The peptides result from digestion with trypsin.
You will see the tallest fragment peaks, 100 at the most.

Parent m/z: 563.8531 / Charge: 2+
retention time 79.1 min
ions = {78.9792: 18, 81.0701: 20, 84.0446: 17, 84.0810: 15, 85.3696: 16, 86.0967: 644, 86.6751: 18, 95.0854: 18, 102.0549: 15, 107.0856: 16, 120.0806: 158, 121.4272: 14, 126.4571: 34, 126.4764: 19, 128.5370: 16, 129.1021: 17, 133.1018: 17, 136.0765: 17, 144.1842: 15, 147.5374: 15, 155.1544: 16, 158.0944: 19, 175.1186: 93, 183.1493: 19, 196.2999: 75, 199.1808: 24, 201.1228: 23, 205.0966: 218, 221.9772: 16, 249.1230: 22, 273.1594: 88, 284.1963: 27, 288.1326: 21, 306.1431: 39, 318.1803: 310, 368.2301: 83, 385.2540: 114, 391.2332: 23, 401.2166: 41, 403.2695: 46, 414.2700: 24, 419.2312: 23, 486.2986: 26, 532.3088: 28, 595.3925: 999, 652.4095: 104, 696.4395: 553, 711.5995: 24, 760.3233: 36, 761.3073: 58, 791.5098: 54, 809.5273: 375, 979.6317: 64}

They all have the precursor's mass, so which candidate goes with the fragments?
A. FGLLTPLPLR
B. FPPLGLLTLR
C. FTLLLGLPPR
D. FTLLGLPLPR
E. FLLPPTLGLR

Candidate A, FGLLTPLPLR. How many b and y ions does each candidate match? 9 for A, 2 for B, 4 for C, 7 for D and 2 for E.

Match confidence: 0.99
Fragment annotation:
- L/I immonium, 86.0967
- F immonium, 120.0806
- y1-NH3, 158.0944
- y1, 175.1186
- b2, 205.0966
- int(GLL), 284.1963
- b3, 318.1803
- y3-NH3, 368.2301
- y3, 385.2540
- b5, 532.3088
- y5, 595.3925
- y6, 696.4395
- y7-H2O, 791.5098
- y7, 809.5273
- y9, 979.6317